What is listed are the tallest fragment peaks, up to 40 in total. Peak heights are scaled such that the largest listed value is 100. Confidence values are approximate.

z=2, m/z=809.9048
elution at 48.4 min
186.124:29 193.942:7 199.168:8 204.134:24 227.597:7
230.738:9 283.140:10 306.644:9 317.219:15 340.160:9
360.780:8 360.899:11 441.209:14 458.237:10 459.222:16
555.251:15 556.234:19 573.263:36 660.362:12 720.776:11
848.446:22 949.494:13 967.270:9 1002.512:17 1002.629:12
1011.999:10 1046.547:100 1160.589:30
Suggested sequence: TGDGKNPTSTNQTLGK, 90%
Mods: none | Elemental formula: C65H111N21O27 | Monoisotopic mass: 1617.7958 Da | Explained intensity: 70% | Backbone bonds with an ion: 7 of 15 | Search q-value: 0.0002 | Stretches of unproven order: T1-K5, S9-T10, N11-T13, G15-K16
Fragment matches:
186.124:29[y2-18] 193.942:7[unknown] 199.168:8[unknown] 204.134:24[y2] 227.597:7[unknown]
230.738:9[unknown] 283.140:10[unknown] 306.644:9[unknown] 317.219:15[y3] 340.160:9[unknown]
360.780:8[unknown] 360.899:11[unknown] 441.209:14[b5-18] 458.237:10[unknown] 459.222:16[b5]
555.251:15[b6-18] 556.234:19[b6-17] 573.263:36[b6] 660.362:12[y6] 720.776:11[unknown]
848.446:22[y8] 949.494:13[y9] 967.270:9[unknown] 1002.512:17[unknown] 1002.629:12[unknown]
1011.999:10[unknown] 1046.547:100[y10] 1160.589:30[y11]

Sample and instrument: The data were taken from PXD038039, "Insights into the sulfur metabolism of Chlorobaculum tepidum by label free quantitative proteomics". The sample was taken from Chlorobaculum tepidum TLS. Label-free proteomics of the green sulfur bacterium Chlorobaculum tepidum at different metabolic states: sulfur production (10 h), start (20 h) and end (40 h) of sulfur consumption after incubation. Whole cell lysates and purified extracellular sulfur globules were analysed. Experimental condition: material: whole cell lysate; time: 40 hours post incubation. Digestion enzyme: trypsin. Fragmented using HCD.